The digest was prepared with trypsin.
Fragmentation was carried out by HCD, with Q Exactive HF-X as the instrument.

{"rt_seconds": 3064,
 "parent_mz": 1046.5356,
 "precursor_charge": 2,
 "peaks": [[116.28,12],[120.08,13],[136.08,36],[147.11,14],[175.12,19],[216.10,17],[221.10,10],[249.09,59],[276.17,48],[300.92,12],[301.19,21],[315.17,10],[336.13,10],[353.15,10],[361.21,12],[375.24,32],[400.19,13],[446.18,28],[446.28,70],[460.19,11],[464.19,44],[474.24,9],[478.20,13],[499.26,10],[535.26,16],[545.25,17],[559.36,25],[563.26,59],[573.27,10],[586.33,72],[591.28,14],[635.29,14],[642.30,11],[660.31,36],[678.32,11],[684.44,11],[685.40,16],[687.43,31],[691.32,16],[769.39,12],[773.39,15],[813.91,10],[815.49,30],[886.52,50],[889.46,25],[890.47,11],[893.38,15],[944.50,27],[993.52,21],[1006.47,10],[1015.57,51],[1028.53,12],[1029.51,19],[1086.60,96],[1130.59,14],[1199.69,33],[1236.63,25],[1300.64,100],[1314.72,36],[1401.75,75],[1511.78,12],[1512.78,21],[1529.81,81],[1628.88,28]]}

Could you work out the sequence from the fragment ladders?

The precursor appears at m/z 1046.5356 with charge 2+; its neutral mass is 2091.057 Da.

From a start of water plus a proton (19.018), the y ions read from the C-terminal end:
y1 175.12: +156.10 = R
y2 276.17: +101.05 = T
y3 375.24: +99.07 = V
y4 446.28: +71.04 = A
y5 559.36: +113.08 = L/I
y6 687.43: +128.07 = Q
y7 815.49: +128.06 = Q
y8 886.52: +71.03 = A
y9 1015.57: +129.05 = E
y10 1086.60: +71.03 = A
y11 1199.69: +113.09 = L/I
y12 1314.72: +115.03 = D
y13 1401.75: +87.03 = S
y14 1529.81: +128.06 = Q
y15 1628.88: +99.07 = V
Between the last y ion and the whole peptide (MH+): 463.18 = an open gap

Reading from the N-terminal end, the b series starts at a proton (1.007):
b2 249.09: +248.08 = a gap that may be M(+15.99) + T (this step gives no order)
b3 336.13: +87.04 = S
b4 464.19: +128.06 = Q
b5 563.26: +99.07 = V
b6 691.32: +128.06 = Q
b8 893.38: +202.06 = a gap that may be A + M, or D + S (this step gives no order)
b9 1006.47: +113.09 = L/I

So far the sequence reads (248.08 Da)SQVQSDLAEAQQLAVTR, with masses in place of the unread parts. Read L as L or I.

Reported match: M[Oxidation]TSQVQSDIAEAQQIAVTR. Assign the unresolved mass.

- M[Oxidation]T: calculated 248.083, observed 248.08
The whole peptide comes to 2091.027 Da, against 2091.057 measured.

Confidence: 99%
Labelled peaks:
ion	m/z
y1	175.12
internal SQ	216.10
a2	221.10
b2	249.09
y2	276.17
internal SQV	315.17
b3	336.13
y3	375.24
b4-CH4SO	400.19
b4-H2O	446.18
y4	446.28
b4	464.19
b5-CH4SO	499.26
a5	535.26
b5-H2O	545.25
y5	559.36
b5	563.26
y6	687.43
b6	691.32
y7	815.49
y8	886.52
b8	893.38
b9	1006.47
y9	1015.57
y10	1086.60
y11	1199.69
y12	1314.72
y13	1401.75
y14-NH3	1512.78
y14	1529.81
y15	1628.88